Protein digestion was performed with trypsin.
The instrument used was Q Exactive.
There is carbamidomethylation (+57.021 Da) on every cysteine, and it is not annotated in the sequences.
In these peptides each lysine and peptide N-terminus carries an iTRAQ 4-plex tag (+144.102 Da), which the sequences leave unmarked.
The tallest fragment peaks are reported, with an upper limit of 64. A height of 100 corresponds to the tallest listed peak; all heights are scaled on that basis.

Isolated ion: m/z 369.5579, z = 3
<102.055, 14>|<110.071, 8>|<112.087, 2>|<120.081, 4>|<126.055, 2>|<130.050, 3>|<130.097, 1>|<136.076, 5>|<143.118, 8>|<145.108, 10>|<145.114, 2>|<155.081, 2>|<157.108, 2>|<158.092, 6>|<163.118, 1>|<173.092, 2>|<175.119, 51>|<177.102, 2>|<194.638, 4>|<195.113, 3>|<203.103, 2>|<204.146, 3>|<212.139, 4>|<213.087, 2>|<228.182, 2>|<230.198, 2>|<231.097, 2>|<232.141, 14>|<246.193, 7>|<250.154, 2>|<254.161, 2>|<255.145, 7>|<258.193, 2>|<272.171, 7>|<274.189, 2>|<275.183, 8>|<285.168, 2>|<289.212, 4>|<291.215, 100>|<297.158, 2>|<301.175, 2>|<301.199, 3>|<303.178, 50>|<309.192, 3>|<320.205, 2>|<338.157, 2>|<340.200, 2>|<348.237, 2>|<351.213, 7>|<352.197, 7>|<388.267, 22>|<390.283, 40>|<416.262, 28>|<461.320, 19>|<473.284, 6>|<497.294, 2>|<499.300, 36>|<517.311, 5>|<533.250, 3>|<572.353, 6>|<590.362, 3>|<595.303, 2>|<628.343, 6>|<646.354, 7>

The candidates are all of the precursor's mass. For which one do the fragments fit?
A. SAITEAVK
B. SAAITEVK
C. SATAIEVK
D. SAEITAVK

It is A, SAITEAVK. Matches (b and y ions) = 9 for A, 4 for B, 4 for C and 6 for D.

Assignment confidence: high
Marked peaks:
* 291.22 = y1
* 390.28 = y2
* 461.32 = y3
* 590.36 = y4
* 232.14 = b1
* 303.18 = b2
* 416.26 = b3
* 517.31 = b4
* 646.35 = b5
* 274.19 = y1-NH3
* 572.35 = y4-H2O
* 285.17 = b2-H2O
* 499.30 = b4-H2O
* 628.34 = b5-H2O
* 204.15 = a1
* 275.18 = a2
* 388.27 = a3
* 203.10 = TE-CO internal
* 213.09 = TE-H2O internal
* 231.10 = TE internal
* 102.06 = E immonium
* 145.11 = intact tag